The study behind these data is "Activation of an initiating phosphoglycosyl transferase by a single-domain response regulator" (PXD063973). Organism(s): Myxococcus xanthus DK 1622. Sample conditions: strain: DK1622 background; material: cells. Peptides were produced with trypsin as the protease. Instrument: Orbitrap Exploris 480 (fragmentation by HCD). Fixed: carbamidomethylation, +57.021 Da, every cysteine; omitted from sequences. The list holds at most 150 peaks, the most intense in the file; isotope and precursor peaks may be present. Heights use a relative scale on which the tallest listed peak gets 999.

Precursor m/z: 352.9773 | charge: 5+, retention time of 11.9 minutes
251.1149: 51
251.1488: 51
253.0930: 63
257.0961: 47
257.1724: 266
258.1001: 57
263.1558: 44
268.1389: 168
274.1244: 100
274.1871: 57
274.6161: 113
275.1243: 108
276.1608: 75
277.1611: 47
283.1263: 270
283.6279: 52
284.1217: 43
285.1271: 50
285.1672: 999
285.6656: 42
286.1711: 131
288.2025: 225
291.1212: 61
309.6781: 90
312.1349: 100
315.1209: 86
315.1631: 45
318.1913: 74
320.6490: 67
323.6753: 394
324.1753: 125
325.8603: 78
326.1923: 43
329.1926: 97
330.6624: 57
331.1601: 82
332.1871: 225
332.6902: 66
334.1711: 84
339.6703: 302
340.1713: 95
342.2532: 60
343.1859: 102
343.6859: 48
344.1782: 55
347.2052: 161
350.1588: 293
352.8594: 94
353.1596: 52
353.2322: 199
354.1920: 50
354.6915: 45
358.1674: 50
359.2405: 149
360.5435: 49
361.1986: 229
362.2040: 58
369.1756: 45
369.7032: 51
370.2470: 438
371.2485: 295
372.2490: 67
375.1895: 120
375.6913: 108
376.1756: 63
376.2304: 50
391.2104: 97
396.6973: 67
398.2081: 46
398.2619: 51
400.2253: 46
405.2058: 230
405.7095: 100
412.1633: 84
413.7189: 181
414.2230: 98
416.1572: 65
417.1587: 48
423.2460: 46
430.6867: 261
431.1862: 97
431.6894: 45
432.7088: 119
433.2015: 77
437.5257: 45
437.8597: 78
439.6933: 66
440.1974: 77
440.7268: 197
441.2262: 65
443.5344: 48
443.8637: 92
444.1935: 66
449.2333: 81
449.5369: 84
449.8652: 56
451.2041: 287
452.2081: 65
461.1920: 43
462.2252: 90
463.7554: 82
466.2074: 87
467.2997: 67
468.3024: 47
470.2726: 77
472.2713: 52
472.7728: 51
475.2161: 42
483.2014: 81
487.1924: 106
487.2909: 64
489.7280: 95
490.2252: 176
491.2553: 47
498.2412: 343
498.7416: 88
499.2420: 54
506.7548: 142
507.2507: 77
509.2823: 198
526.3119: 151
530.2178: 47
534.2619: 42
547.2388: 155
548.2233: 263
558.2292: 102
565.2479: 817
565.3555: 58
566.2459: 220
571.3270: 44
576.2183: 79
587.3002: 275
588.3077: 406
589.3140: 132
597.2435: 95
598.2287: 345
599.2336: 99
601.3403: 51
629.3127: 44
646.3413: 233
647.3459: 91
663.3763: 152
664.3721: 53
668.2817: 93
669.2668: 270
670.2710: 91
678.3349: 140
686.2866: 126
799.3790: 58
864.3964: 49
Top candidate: RQLQHYADALNTHHG
Estimated probability: 0.99
Modifications: none | Elemental formula: C75H113N27O23 | Calculated mass: 1759.8503 Da | Precursor error: -0.1 ppm | Matched intensity: 49% | Cleavages seen: 10 of 14 | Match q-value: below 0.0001 | Protein: Sigma 54 modulation protein (MXAN_0457, Q1DF46) | Location: 97-111 | Precursor neutral mass: 1759.850 Da | Order not fixed by the main ion series: R1-Q2, L3-Q4, H13-G15
Marked peaks: 285.1672 b2, 565.2479 y5, 323.6753 b5-17(2+), 498.2412 b8-17(2+), 339.6703 y6(2+), 350.1588 y3, 451.2041 y4, 283.1263 y5(2+), 257.1724 a2, 548.2233 y5-17, 646.3413 b5-17, 405.2058 b6-17(2+), 332.1871 b5(2+), 566.2459 y5 iso1, 509.2823 b4-17, 440.7268 b7-17(2+), 413.7189 b6(2+), 268.1389 b2-17, 547.2388 y5-18, 663.3763 b5, 526.3119 b4, 506.7548 b8(2+), 678.3349 y6, 286.1711 b2 iso1, 324.1753 b5-17(2+) iso1, 375.1895 y7(2+), 432.7088 y8(2+), 274.6161 y5-17(2+), 275.1243 int HH, 375.6913 y7(2+) iso1, 487.1924 int HYAD, 274.1244 y5-18(2+), 405.7095 b6-17(2+) iso1, 414.2230 b6(2+) iso1, 340.1713 y6(2+) iso1, 647.3459 b5-17 iso1, 498.7416 b8-17(2+) iso1, 331.1601 y6-17(2+), 449.2333 b7(2+), 433.2015 y4-18, 332.6902 b5(2+) iso1, 452.2081 y4 iso1, 441.2262 b7-17(2+) iso1, 376.1756 int THH, 330.6624 y6-18(2+), 499.2420 b8-17(2+) iso2, 283.6279 y5(2+) iso1, 353.1596 int NTH, 864.3964 y8